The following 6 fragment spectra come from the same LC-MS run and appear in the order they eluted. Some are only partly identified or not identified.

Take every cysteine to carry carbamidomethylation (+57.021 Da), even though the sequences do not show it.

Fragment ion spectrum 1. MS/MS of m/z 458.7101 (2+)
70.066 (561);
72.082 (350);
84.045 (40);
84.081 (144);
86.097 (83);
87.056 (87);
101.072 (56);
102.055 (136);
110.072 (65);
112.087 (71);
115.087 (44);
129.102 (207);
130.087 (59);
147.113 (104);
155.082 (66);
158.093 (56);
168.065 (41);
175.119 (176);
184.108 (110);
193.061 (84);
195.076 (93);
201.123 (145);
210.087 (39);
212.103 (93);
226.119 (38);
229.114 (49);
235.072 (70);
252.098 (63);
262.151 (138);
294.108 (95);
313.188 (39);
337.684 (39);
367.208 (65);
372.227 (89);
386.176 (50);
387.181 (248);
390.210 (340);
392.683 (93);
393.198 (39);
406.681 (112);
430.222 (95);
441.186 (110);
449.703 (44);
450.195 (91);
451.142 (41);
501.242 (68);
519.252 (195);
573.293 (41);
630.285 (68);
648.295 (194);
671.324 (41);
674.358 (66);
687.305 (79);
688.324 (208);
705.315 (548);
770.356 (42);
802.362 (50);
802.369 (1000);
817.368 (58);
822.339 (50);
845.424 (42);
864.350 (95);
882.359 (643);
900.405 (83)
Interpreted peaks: 175.12: y1, 262.15: y2, 390.21: y3, 519.25: y4, 648.30: y5, 705.32: y6, 802.37: y7, 212.10: b2, 158.09: y1-NH3, 501.24: y4-H2O, 630.29: y5-H2O, 687.31: y6-H2O, 392.68: y7-H2O^2+, 195.08: b2-NH3, 252.10: b3-NH3, 87.06: a1, 184.11: a2, 449.70: precursor-H2O^2+, 450.20: precursor-NH3^2+, 155.08: int(PG), 70.07: immonium P, 84.05: immonium E-H2O, 101.07: immonium Q, 102.06: immonium E, 112.09: immonium R-NH3
Assignment: NPGEEQSR
Reliability: confident
Neutral mass: 915.406 Da

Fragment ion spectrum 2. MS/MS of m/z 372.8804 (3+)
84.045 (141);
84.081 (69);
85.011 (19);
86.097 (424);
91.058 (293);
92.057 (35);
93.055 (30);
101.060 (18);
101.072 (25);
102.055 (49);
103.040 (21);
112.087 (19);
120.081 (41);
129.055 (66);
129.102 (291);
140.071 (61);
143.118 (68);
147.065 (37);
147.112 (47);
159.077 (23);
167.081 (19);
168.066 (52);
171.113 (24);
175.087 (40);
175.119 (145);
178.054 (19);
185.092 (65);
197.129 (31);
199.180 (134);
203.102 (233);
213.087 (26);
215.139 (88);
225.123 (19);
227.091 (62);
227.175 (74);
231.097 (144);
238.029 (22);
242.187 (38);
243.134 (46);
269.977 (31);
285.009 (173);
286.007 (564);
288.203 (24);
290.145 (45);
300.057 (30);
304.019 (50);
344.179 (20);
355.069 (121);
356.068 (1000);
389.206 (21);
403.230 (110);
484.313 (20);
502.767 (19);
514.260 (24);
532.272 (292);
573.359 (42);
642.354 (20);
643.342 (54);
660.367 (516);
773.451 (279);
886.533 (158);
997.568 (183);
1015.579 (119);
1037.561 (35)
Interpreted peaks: 175.12: y1, 290.15: y2, 403.23: y3, 532.27: y4, 660.37: y5, 773.45: y6, 886.53: y7, 1015.58: y8, 231.10: b2, 344.18: b3, 514.26: y4-H2O, 642.35: y5-H2O, 643.34: y5-NH3, 997.57: y8-H2O, 213.09: b2-H2O, 203.10: a2, 484.31: int(ELLK), 84.05: immonium E-H2O, 84.08: immonium K-NH3, 86.10: immonium L/I, 102.06: immonium E, 112.09: immonium R-NH3
Assignment: TELLKELDR
Reliability: confident
Neutral mass: 1115.619 Da

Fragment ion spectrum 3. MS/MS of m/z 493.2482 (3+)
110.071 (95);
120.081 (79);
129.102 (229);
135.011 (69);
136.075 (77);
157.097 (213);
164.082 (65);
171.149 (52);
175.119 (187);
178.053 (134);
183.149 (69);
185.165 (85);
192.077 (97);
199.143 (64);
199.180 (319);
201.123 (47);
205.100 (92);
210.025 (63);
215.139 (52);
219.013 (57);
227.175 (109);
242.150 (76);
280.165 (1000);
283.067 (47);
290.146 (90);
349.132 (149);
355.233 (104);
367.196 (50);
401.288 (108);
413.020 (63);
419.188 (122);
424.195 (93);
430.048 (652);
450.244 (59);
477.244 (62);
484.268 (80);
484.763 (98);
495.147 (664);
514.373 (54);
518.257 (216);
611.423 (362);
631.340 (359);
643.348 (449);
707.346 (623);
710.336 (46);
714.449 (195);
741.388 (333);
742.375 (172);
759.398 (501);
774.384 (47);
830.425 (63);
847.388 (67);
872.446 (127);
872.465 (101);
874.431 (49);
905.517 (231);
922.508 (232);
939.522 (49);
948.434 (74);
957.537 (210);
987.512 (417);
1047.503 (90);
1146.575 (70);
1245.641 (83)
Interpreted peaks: 175.12: y1, 450.24: y4, 710.34: y6, 847.39: y7, 424.20: y7^2+, 948.43: y8, 1047.50: y9, 1146.58: y10, 1245.64: y11, 631.34: b6, 205.10: a2, 110.07: immonium H, 120.08: immonium F
Assignment: TMVVVTHEMGFAR
Reliability: fairly confident
Neutral mass: 1476.723 Da

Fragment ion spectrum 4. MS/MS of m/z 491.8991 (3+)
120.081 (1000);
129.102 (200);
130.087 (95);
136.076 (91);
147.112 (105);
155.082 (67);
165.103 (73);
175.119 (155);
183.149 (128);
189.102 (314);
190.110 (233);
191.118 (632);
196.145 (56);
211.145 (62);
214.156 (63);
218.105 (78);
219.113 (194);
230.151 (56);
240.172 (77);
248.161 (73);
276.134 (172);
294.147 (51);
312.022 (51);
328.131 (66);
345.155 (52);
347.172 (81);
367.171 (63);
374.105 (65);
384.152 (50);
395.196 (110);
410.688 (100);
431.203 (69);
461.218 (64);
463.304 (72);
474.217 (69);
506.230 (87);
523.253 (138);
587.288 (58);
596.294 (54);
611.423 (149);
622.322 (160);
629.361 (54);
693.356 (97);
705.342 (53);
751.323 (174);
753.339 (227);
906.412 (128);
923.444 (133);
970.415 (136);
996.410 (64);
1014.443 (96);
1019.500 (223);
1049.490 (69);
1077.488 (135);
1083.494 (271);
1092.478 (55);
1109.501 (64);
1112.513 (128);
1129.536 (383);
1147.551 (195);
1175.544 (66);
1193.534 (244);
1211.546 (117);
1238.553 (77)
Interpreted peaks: no assignments
Assignment: no peptide assigned
Neutral mass: 1472.675 Da

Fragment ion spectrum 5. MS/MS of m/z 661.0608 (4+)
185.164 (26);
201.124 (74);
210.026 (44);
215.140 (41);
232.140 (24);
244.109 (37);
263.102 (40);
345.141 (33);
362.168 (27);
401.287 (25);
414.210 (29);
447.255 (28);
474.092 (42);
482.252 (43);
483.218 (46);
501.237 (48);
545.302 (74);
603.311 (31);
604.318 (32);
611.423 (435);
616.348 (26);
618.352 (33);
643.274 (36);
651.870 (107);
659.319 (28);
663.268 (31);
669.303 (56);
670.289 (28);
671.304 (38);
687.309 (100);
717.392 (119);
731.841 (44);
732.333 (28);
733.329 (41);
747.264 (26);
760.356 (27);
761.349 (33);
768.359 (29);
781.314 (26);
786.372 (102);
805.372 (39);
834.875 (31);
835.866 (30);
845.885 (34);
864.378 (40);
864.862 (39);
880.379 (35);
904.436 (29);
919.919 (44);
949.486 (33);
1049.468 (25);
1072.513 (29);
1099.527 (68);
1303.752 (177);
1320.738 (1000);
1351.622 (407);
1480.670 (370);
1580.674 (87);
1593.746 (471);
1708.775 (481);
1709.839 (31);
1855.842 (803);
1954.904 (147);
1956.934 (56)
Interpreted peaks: 1351.62: y11, 1480.67: y12, 1593.75: y13, 1708.78: y14, 1855.84: y15, 1954.90: y16, 1099.53: y18^2+, 733.33: y18^3+, 345.14: b4, 501.24: b6, 687.31: b7, 786.37: b8, 731.84: y12-H2O^2+, 732.33: y12-NH3^2+, 845.89: y14-H2O^2+, 919.92: y15-NH3^2+, 483.22: b6-H2O, 669.30: b7-H2O, 768.36: b8-H2O, 244.11: int(GW), 263.10: int(FD), 362.17: int(VFD)
Assignment: TGADVGWVFDLEGEEGFRDREEK
Reliability: fairly confident
Neutral mass: 2640.214 Da

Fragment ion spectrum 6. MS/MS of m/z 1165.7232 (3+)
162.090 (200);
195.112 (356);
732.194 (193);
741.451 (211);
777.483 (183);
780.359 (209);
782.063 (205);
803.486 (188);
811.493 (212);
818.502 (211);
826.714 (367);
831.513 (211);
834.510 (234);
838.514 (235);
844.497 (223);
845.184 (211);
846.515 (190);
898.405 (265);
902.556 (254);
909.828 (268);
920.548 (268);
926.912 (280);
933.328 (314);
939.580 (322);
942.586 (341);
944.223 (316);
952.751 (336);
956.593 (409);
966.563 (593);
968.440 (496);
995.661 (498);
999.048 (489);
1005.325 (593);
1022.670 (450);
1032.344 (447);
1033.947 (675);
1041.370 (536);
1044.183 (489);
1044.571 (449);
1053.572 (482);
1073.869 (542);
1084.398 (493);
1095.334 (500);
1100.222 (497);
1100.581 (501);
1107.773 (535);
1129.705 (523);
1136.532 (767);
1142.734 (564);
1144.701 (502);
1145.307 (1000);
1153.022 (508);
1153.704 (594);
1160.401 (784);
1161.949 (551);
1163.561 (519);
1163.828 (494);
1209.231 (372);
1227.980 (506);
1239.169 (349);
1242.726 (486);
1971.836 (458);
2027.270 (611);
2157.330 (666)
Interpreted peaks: no assignments
Assignment: unknown
Neutral mass: 3494.148 Da

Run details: The proteins were cleaved with trypsin. These spectra were measured on Q Exactive Plus.